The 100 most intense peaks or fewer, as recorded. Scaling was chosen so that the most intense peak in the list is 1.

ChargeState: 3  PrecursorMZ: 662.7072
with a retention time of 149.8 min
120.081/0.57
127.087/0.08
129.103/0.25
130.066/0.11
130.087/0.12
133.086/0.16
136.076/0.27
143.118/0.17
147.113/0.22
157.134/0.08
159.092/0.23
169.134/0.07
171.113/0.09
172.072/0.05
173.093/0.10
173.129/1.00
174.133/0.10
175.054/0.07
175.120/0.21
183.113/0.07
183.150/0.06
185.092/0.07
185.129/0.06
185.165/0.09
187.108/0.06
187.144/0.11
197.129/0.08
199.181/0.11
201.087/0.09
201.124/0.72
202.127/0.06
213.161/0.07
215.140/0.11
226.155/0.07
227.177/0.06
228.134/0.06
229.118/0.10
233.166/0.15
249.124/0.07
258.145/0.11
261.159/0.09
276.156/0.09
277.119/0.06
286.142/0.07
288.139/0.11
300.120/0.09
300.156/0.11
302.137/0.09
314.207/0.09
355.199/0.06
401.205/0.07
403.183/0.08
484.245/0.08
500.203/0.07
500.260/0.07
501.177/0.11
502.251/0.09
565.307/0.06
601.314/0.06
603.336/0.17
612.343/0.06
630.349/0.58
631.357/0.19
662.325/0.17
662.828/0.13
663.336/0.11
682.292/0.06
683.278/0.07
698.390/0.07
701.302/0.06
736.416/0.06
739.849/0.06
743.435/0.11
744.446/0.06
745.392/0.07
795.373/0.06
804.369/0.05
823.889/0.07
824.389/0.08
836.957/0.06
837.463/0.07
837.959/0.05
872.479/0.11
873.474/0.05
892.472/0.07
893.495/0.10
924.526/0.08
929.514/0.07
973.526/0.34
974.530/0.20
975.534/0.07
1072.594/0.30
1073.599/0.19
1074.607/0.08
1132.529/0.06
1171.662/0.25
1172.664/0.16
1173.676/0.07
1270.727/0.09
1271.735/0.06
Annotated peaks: y1+ = 147.113; y2+ = 276.156; y5+ = 630.349; y6+ = 743.435; y7+ = 872.479; y8+ = 973.526; y9+ = 1072.594; y10+ = 1171.662; y11+ = 1270.727; y15++ = 836.957; y16++ = 893.495; b2+ = 201.124; b3+ = 314.207; y1-H2O+ = 129.103; y1-NH3+ = 130.087; y2-H2O+ = 258.145; y5-H2O+ = 612.343; b2-H2O+ = 183.113; a2+ = 173.129; internal AEV = 300.156; internal TAE = 302.137; internal PKE = 355.199; internal TAEV = 401.205; internal TTAE = 403.183; internal PKEE = 484.245; a2+ 13C = 174.133; b2+ 13C = 202.127; y5+ 13C = 631.357; y15++ 13C = 837.463; y15++ 13C2 = 837.959; y8+ 13C = 974.530; y8+ 13C2 = 975.534; y9+ 13C = 1073.599; y9+ 13C2 = 1074.607; y10+ 13C = 1172.664; y10+ 13C2 = 1173.676; y11+ 13C = 1271.735
Hits:
* SLLTTAEVVVTEIPKEEK, probability 99%
PTMs: none
Formula: C88H152N20O31
Mass error: +3.3 ppm
Explained intensity: 51%
Backbone bonds with an ion: 11 of 17
From protein: 60 kDa heat shock protein, mitochondrial (HSPD1, P10809)
Measured neutral mass: 1985.100 Da
Stretches of unproven order: S1-L2, T4-E7, P14-E16

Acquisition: The specimen is from Homo sapiens. The sample: run type: fraction series; strain: HEK293; material: cells; dose: 250 µg peptide; fraction: 03. Fragmentation: HCD.